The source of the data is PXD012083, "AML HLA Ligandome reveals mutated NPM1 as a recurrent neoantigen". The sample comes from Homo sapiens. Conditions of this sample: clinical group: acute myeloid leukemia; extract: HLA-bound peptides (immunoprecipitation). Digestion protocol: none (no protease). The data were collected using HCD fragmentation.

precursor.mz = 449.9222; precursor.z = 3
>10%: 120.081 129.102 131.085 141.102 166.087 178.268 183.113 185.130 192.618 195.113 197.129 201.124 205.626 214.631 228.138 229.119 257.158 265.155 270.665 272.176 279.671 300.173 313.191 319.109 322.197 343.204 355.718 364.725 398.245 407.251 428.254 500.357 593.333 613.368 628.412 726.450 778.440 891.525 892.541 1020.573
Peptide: VEVEIGKEGLKF (near certain, 99%)
Molecular formula: C62H102N14O19
Monoisotopic mass: 1346.7446 Da
Source protein: Metal transporter CNNM3 (CNNM3, Q8NE01)
Residues: 566-577
Precursor neutral mass: 1346.745 Da
Residues the ladder does not order: V1-E2, G6-K7, E8-K11
Annotation:
  201.124 a2
  229.119 b2
  120.081 imm(F)
  778.440 y7
  891.525 y8
  166.087 y1
  1020.573 y9
  428.254 internal-EIGK
  593.333 y5